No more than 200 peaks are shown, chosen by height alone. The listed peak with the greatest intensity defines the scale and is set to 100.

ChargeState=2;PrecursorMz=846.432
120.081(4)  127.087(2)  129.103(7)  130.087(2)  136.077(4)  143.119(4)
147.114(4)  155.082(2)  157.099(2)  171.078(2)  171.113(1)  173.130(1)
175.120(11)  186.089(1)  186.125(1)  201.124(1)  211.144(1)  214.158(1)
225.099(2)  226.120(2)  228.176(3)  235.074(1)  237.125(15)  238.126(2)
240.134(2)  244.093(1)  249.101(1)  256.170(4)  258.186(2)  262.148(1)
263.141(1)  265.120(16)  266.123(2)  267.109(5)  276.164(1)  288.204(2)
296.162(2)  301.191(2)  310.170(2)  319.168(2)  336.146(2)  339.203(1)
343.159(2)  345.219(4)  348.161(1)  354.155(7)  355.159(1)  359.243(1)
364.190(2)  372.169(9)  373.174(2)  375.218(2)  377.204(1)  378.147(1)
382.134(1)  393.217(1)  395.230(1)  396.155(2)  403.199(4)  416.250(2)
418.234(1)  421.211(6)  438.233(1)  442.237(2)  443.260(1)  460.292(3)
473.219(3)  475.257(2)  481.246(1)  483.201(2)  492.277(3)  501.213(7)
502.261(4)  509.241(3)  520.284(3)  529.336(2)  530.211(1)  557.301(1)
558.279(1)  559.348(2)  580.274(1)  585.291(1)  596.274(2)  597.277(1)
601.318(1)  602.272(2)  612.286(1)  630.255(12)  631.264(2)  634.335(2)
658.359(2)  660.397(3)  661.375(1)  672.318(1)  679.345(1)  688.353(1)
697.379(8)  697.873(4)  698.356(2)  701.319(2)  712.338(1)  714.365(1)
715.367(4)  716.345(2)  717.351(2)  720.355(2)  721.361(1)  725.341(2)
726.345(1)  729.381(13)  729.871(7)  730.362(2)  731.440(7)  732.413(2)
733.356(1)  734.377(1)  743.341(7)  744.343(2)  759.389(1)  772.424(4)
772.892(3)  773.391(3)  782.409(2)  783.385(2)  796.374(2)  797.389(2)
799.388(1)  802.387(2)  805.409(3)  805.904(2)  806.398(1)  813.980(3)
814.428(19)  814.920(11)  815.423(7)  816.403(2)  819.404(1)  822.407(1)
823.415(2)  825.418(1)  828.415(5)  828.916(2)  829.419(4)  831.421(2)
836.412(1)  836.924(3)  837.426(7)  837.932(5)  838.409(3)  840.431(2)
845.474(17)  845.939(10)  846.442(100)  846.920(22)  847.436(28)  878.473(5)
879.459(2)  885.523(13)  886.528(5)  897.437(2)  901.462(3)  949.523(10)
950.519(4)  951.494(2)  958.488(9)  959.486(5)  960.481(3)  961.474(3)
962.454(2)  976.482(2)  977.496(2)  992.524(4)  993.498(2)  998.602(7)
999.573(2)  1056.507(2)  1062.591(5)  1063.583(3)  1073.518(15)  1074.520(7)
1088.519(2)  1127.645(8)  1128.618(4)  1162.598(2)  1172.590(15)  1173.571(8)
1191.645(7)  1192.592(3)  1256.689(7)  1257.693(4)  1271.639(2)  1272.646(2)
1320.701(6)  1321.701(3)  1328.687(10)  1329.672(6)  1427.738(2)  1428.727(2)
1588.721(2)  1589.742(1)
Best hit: FSHEEIAM(+15.99)ATVTALR
Probability correct: 99%
Runners-up: n/a
Chemical formula: C73H118N20O24S
Calculated monoisotopic mass: 1690.8349 Da
Observed mass: 1690.849 Da
Residues whose order the peaks leave open: none
Interpreted peaks:
- 175.120: y1 +R
- 288.204: y2 +L
- 359.243: y3 +A
- 460.292: y4 +T
- 559.348: y5 +V
- 660.397: y6 +T
- 731.440: y7 +A
- 878.473: y8 +M(+15.99)
- 949.523: y9 +A
- 475.257: y9++
- 1062.591: y10 +I
- 1191.645: y11 +E
- 1320.701: y12 +E
- 729.381: y13++ +H
- 772.892: y14++ +S
- 372.169: b3 +FSH
- 501.213: b4 +E
- 630.255: b5 +E
- 743.341: b6 +I
- 443.260: y4-NH3
- 885.523: y9-CH4SO
- 998.602: y10-CH4SO
- 1127.645: y11-CH4SO
- 1256.689: y12-CH4SO
- 697.379: y13-CH4SO++
- 354.155: b3-H2O
- 483.201: b4-H2O
- 725.341: b6-H2O
- 796.374: b7-H2O
- 473.219: a4
- 814.428: parent-CH4SO++
- 837.426: parent-H2O++
- 396.155: int(HEE)
- 509.241: int(HEEI)
- 120.081: F immonium
- 355.159: b3-H2O isotope
- 373.174: b3 isotope
- 631.264: b5 isotope
- 726.345: b6-H2O isotope
- 744.343: b6 isotope
- 773.391: y14++ isotope
- 837.932: parent-H2O++ isotope
- 886.528: y9-CH4SO isotope
- 950.519: y9 isotope
- 1257.693: y12-CH4SO isotope
- 1321.701: y12 isotope

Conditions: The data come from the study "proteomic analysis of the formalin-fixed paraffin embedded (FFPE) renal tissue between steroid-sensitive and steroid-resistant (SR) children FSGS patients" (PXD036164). Sample origin: Homo sapiens. Recorded for this sample: material: kidney biopsy, formalin-fixed paraffin-embedded; clinical group: focal segmental glomerulosclerosis (children). Proteolysis: trypsin. Instrument = Q Exactive HF; fragmentation = HCD.